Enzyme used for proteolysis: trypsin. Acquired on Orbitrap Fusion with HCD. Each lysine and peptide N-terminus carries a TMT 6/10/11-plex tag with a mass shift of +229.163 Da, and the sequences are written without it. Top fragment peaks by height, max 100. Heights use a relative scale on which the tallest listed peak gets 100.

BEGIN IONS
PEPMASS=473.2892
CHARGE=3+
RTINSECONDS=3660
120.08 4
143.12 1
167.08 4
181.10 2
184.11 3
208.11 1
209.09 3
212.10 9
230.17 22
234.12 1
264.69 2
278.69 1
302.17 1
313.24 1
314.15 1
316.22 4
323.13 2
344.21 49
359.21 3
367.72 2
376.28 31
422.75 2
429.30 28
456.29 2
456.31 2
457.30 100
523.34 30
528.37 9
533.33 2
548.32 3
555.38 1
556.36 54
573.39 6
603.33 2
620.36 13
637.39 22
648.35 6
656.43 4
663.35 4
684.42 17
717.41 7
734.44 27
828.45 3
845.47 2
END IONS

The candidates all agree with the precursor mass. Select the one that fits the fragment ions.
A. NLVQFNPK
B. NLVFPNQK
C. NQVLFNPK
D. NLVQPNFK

D, which is NLVQPNFK. Count of matched b and y ions: 7 for A, 4 for B, 5 for C and 9 for D.

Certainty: 99%
Peak assignments:
120.08 immonium F
184.11 PN-CO internal
212.10 PN internal
230.17 intact tag
316.22 a1
344.21 b1
359.21 y4-NH3++
367.72 y4++
376.28 y1
429.30 a2
457.30 b2
523.34 y2
528.37 a3
556.36 b3
620.36 y3-NH3
637.39 y3
656.43 a4
684.42 b4
717.41 y4-NH3
734.44 y4
845.47 y5-NH3